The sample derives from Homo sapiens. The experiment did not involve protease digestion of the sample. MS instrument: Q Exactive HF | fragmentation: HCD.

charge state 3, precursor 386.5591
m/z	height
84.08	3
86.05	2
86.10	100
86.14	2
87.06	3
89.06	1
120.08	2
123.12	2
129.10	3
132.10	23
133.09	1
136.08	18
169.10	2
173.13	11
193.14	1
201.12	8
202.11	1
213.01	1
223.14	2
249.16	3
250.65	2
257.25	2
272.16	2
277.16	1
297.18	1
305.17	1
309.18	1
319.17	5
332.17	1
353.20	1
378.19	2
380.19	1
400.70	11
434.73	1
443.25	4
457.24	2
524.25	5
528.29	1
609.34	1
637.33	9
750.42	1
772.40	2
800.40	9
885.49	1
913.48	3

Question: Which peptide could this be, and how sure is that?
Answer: KEEHLYILI (confidence 99%)

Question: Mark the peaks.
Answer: 132.10 -> y1 +I, 524.25 -> b4, 637.33 -> b5 +L, 319.17 -> b5++, 800.40 -> b6 +Y, 400.70 -> b6++, 913.48 -> b7 +I, 457.24 -> b7++, 609.34 -> a5, 772.40 -> a6, 885.49 -> a7, 249.16 -> LY-CO internal, 277.16 -> LY internal, 380.19 -> EHL internal, 84.08 -> immonium K-NH3, 86.10 -> immonium L/I, 136.08 -> immonium Y

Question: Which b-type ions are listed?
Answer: b4, b5, b6 and b7.

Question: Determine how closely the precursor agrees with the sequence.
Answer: Calculated m/z 386.5570 implies an error of +5.4 ppm.

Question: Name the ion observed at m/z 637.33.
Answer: The annotation at m/z 637.33 is b5, which stands for the first 5 residues (KEEHL), charge 1+.

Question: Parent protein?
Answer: Melanoma-associated antigen D1 (MAGED1, Q9Y5V3), residues 533 to 541.